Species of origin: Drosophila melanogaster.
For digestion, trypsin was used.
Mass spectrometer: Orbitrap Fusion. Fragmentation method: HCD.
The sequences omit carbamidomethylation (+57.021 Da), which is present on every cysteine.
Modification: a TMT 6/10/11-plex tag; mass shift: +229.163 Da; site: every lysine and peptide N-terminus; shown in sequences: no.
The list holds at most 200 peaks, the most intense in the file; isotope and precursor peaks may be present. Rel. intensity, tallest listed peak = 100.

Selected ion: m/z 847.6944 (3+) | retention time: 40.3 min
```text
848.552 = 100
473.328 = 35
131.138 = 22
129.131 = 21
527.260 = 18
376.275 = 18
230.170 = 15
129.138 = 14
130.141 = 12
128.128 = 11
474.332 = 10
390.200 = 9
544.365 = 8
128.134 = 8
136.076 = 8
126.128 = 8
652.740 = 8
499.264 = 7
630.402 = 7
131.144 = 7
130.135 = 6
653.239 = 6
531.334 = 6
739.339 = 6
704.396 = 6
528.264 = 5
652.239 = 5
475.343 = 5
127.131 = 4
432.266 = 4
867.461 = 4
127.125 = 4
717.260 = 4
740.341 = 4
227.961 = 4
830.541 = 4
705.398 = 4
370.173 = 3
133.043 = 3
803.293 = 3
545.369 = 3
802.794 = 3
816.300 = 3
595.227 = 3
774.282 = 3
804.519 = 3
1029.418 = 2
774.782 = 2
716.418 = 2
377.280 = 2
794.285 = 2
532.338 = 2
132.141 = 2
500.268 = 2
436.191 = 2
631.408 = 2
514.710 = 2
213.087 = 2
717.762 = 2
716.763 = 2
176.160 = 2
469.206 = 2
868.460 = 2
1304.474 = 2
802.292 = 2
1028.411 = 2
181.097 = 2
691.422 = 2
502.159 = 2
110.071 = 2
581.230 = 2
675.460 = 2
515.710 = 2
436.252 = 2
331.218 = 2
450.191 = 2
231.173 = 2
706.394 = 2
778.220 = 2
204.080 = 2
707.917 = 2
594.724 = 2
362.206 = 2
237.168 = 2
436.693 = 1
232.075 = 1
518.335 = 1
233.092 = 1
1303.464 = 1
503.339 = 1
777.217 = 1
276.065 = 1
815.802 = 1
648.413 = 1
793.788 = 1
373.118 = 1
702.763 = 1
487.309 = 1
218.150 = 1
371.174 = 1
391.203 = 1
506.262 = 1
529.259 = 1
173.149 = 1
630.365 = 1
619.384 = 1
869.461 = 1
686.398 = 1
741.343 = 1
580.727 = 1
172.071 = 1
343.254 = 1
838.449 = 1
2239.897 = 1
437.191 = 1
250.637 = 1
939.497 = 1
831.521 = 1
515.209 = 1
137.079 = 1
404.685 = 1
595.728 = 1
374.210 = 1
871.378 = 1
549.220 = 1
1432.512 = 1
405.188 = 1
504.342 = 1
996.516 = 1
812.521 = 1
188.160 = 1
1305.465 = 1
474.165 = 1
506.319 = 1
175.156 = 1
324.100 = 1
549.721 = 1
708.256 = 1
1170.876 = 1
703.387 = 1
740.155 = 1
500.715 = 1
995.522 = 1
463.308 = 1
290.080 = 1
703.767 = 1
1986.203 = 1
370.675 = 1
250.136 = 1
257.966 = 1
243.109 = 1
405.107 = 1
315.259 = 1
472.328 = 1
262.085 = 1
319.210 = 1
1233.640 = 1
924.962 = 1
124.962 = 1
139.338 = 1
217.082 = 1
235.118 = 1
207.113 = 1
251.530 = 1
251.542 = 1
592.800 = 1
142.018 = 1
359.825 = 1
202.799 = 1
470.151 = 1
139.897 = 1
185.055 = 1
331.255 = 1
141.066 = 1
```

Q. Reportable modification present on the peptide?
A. No, nothing to report.

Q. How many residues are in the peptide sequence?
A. Residues: 17.

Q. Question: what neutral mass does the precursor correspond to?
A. Evaluating 3 × (m/z − 1.00728) gives 2540.061 Da.

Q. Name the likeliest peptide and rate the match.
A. CHPDCECDENGAYCAPK
Estimated probability: 0.99

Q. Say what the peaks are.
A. 110.071 H immonium, 126.128 reporter, 127.125 reporter, 127.131 reporter, 128.128 reporter, 128.134 reporter, 129.131 reporter, 129.138 reporter, 130.135 reporter, 130.141 reporter, 131.138 reporter, 131.144 reporter, 132.141 reporter iso1, 133.043 C(cam) immonium, 136.076 Y immonium, 137.079 Y immonium iso1, 172.071 internal NG, 204.080 internal CA-CO, 213.087 internal PD, 230.170 cleaved tag, 231.173 cleaved tag iso1, 232.075 internal CA, 235.118 internal HP, 237.168 y2^2, 243.109 internal NGA, 262.085 internal CE-CO, 276.065 internal DC, 290.080 internal CE, 324.100 internal YC, 362.206 a1, 370.173 b4^2, 370.675 b4^2 iso1, 373.118 internal PDC, 376.275 y1, 377.280 y1 iso1, 390.200 b1, 391.203 b1 iso1, 405.107 internal DCE, 450.191 b5^2, 473.328 y2, 474.332 y2 iso1, 499.264 a2, 500.268 a2 iso1, 502.159 internal PDCE, 514.710 b6^2, 515.209 b6^2 iso1, 527.260 b2, 528.264 b2 iso1, 544.365 y3, 545.369 y3 iso1, 594.724 b7^2, 652.239 b8^2, 652.740 b8^2 iso1, 653.239 b8^2 iso2, 704.396 y4, 705.398 y4 iso1, 716.763 b9^2, 739.339 b4, 740.341 b4 iso1, 741.343 b4 iso2, 777.217 internal PDCECD, 802.292 b11^2, 802.794 b11^2 iso1, 803.293 b11^2 iso2, 867.461 y5, 868.460 y5 iso1, 869.461 y5 iso2, 995.522 y7, 1028.411 b6, 1303.464 b8, 1304.474 b8 iso1, 1432.512 b9